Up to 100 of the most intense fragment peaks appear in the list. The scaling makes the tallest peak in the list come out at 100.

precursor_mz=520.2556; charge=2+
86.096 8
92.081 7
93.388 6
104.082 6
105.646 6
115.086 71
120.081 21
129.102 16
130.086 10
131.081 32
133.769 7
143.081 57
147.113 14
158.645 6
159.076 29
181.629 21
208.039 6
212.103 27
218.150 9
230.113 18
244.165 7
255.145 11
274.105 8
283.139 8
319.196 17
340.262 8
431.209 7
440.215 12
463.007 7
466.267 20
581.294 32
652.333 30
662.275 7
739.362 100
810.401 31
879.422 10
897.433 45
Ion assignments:
ion	m/z
y1 +K	147.113
y2 +A	218.150
y3 +T	319.196
y4 +F	466.267
y5 +D	581.294
y6 +A	652.333
y7 +S	739.362
y8 +A	810.401
y9 +S	897.433
b2 +AA	143.081
b3 +S	230.113
y1-H2O	129.102
y1-NH3	130.086
y9-H2O	879.422
y9-H2O²⁺	440.215
b3-H2O	212.103
b4-H2O	283.139
a2	115.086
int AS-CO	131.081
int AS	159.076
int SAD	274.105
imm(F)	120.081
ID: AASASADFTAK
P(correct): 99%
Chemical formula: C44H70N12O17
Cleavages seen: 9 of 10
Protein: Serine-threonine kinase receptor-associated protein (XIW1, Q9XI22)
Residues: 71-81
Precursor neutral mass: 1038.497 Da
Order not fixed by the main ion series: none

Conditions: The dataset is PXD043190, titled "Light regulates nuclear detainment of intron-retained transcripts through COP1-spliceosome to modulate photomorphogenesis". Species: Arabidopsis thaliana. The sample: genotype: DCS2 overexpression (YFP tag); treatment: immunoprecipitation bait DCS2 (YFP tag). The protease used was trypsin. The fragmentation method was HCD, and the measurements were made on Orbitrap Fusion.